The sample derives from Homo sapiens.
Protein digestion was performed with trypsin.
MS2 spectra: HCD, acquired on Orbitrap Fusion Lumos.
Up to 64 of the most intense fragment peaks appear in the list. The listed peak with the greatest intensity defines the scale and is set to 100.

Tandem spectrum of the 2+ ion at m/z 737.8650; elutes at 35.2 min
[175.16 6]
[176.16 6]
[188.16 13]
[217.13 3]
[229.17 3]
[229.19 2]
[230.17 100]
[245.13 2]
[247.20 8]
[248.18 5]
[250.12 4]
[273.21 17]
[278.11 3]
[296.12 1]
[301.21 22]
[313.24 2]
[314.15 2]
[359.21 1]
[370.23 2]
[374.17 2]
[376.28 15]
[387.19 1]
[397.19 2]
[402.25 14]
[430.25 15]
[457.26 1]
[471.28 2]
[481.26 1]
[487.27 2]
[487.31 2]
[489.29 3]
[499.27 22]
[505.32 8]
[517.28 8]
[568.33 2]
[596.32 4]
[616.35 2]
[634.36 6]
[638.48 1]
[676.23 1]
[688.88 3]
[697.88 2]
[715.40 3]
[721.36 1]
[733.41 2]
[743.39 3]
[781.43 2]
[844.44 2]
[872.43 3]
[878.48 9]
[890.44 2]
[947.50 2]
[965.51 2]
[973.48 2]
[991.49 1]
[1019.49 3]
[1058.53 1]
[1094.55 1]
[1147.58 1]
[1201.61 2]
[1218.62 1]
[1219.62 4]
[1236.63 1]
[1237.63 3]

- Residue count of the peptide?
  Residues: 8.

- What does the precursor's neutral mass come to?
  The expression (m/z − 1.00728) × 2 evaluates to 1473.715 Da.

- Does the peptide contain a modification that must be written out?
  Yes. Reportable: a TMT 6/10/11-plex tag on the N-terminus, phosphorylation on S3 and a TMT 6/10/11-plex tag on K8.

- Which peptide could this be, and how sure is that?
  [TMT6plex]-AES[Phospho]PFEEK[TMT6plex] - near certain, 99%

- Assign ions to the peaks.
  230.17 [tag ion] | 301.21 [b1] | 499.27 [b3-H3PO4] | 273.21 [a1] | 430.25 [b2] | 376.28 [y1] | 402.25 [a2] | 878.48 [y5] | 505.32 [y2] | 634.36 [y3] | 596.32 [b4-H3PO4] | 688.88 [parent-H3PO4 2+] | 743.39 [b5-H3PO4] | 872.43 [b6-H3PO4] | 616.35 [y3-H2O] | 781.43 [y4] | 374.17 [internal PFE] | 487.31 [y2-H2O] | 947.50 [y6-H3PO4]

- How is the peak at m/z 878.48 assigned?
  The annotation at m/z 878.48 is y5, which stands for the last 5 residues (PFEEK), charge 1+.